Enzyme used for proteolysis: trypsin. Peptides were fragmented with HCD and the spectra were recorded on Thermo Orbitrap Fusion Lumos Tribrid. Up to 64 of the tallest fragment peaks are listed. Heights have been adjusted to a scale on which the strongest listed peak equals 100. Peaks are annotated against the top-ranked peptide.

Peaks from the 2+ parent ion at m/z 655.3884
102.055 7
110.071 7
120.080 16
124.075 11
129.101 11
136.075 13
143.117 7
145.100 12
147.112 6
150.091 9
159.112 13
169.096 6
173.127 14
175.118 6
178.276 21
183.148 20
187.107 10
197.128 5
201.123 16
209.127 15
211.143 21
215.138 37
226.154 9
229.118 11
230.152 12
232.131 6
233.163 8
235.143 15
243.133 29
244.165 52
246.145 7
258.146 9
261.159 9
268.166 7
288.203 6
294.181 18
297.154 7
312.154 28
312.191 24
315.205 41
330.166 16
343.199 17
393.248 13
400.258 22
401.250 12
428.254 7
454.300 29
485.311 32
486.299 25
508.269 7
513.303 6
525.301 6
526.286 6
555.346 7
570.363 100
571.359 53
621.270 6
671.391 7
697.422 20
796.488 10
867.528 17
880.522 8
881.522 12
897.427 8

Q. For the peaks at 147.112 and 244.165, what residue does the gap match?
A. A gap of 97.053 fits proline (P), residue mass 97.053.

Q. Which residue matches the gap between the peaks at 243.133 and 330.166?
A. The spacing of 87.033 matches serine (S), whose residue mass is 87.032.

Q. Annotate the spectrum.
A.
immonium E 102.055
y1-H2O+ 129.101
y1+ 147.112
a2+ 215.138
y2-H2O+ 226.154
b2+ 243.133
y2+ 244.165
int. TPI-H2O 294.181
b3-H2O+ 312.154
int. TPI 312.191
b3+ 330.166
y4+ 454.300
y5+ 555.346
y7+ 697.422
y8+ 796.488
y9+ 867.528

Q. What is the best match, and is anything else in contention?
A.
1) IESIAVAATPIPK (firm)